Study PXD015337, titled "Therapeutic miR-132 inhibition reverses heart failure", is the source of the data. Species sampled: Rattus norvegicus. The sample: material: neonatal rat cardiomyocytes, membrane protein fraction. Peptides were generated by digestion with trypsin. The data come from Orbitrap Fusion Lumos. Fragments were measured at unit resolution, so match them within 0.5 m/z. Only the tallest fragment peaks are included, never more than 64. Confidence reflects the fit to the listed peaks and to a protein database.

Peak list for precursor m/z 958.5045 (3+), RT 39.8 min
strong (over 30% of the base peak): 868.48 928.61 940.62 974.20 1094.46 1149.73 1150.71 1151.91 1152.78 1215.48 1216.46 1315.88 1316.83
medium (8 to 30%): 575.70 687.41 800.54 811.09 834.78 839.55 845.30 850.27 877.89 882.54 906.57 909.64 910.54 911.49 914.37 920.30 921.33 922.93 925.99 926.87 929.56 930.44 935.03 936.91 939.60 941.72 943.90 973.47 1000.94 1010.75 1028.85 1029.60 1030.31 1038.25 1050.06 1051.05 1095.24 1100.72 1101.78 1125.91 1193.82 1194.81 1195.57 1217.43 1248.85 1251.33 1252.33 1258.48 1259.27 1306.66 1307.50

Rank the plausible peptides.
AAETAKDIQPEVAEATVPGRPGAELQPK
Posterior probability: 99%
Runners-up: none

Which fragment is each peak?
  839.55 y8
  1149.73 y11 +PGR
  1248.85 y12 +V
  973.47 y19^2+
  1094.46 y21^2+ +IQ
  1151.91 y22^2+ +D
  1215.48 y23^2+ +K
  1251.33 y24^2+ +A
  868.48 y25^3+ +T
  687.41 b7
  800.54 b8 +I
  928.61 b9 +Q
  1315.88 b26^2+
  811.09 y16^2+ or y23^3+
  1306.66 b13-H2O or b26-H2O^2+
  929.56 b9 isotope
  1150.71 y11 isotope

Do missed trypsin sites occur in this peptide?
1: after K6.

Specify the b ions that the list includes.
b7, b8, b9 and b26.